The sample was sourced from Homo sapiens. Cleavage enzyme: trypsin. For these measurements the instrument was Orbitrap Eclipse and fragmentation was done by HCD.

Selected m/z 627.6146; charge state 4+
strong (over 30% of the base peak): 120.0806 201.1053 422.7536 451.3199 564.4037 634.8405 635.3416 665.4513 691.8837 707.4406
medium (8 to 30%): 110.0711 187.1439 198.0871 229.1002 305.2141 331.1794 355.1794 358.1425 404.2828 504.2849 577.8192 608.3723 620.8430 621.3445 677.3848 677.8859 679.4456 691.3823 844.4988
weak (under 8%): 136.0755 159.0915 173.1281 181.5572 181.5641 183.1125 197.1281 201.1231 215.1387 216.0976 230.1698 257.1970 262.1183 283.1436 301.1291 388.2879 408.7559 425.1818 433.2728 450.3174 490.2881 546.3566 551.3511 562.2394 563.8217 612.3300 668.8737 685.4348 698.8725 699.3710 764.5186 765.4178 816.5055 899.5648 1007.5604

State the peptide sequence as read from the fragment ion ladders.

Given a precursor m/z of 627.6146 and a charge of 4+, the neutral mass equals 2506.429 Da.

Starting from water plus a proton (19.018), the y series reads from the C-terminus:
y1 451.3199: +432.3021 = K(+304.21)
y2 564.4037: +113.0838 = L/I
y3 665.4513: +101.0476 = T
y4 764.5186: +99.0673 = V
From the last y ion up to MH+: 1742.92 = an open gap

b fragments, read from the N-terminus, starting with one proton (1.007):
b1 404.2828: +403.2755 = V with the terminal +304.21
b2 551.3511: +147.0683 = F
b3 608.3723: +57.0212 = G
b4 707.4406: +99.0683 = V
b5 844.4988: +137.0582 = H
b6 1007.5604: +163.0616 = Y

Across the two ladders, b 1007.5604 to the complement of y 764.5186: 736.36 = an open gap

Partial sequence: [+304.2071]-VFGVHY[736.36]VTLK[+304.2071]. L stands for leucine or isoleucine, which have the same mass.

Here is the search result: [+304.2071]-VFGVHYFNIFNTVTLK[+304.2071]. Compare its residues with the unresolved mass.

736.36: FNIFNT, 736.354 by calculation
Peptide mass: 2506.423 Da (calculated).

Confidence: very high
Ion assignments:
  451.32 y1
  635.34 b8++ isotope
  634.84 b8++
  422.75 b5++
  707.44 b4
  665.45 y3
  564.40 y2
  120.08 imm(F)
  691.88 b9++ isotope
  504.28 b6++
  110.07 imm(H)
  691.38 b9++
  577.82 b7++
  608.37 b3
  187.14 internal-TL-CO
  844.50 b5
  679.45 a4
  404.28 b1
  305.21 intact tag
  198.09 internal-NT-H2O
  201.12 internal-TV
  197.13 internal-TL-H2O
  262.12 internal-FN
  173.13 internal-TV-CO
  301.13 internal-HY
  551.35 b2
  136.08 imm(Y)
  216.10 internal-NT
  425.18 internal-YFN
  1007.56 b6
  183.11 internal-TV-H2O
  816.51 a5
  215.14 internal-TL
  562.24 internal-HYFN
  764.52 y4